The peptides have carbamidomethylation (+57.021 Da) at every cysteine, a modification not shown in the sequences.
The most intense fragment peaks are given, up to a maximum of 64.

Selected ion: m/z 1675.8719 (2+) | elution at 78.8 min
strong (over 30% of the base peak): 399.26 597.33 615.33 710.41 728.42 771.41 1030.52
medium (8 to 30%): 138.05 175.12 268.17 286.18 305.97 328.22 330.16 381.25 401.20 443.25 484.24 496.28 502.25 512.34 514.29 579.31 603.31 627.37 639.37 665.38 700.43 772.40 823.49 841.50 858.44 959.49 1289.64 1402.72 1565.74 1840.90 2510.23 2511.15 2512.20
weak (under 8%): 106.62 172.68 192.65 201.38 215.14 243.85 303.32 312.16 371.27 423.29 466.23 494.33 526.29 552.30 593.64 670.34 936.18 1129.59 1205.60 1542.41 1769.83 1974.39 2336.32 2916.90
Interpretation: TDIATLLIPAITTADAGFYLCVATSPAGTAQAR
Confidence in the match: high, 99%
Modifications: only the fixed ones; Chemical formula: C148H240N38O48S; Calculated mass: 3349.7228 Da; Error: +1.9 ppm; Explained intensity: 70%; Backbone bonds with an ion: 17 of 32; Taxon: Homo sapiens
Explained peaks:
ion	m/z
y1	175.12
y6	603.31
y8	771.41
y9	858.44
y10	959.49
y11	1030.52
y12	1129.59
y13	1289.64
y14	1402.72
y17	1769.83
y18	1840.90
y25	2510.23
b3	330.16
b4	401.20
b5	502.25
b6	615.33
b7	728.42
b8	841.50
b3-18	312.16
b5-18	484.24
b6-18	597.33
b7-18	710.41
b8-18	823.49
int. TL	215.14
int. IAT-18	268.17
int. IAT	286.18
int. TLL	328.22
int. IATL	399.26

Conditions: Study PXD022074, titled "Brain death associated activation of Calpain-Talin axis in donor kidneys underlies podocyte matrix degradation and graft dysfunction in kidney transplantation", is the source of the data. Organism: Homo sapiens. Sample conditions: run type: fraction series; material: kidney cortex biopsy, pooled; fraction: gel slice 01. Peptides were generated by digestion with trypsin. Mass spectrometer: Q Exactive HF.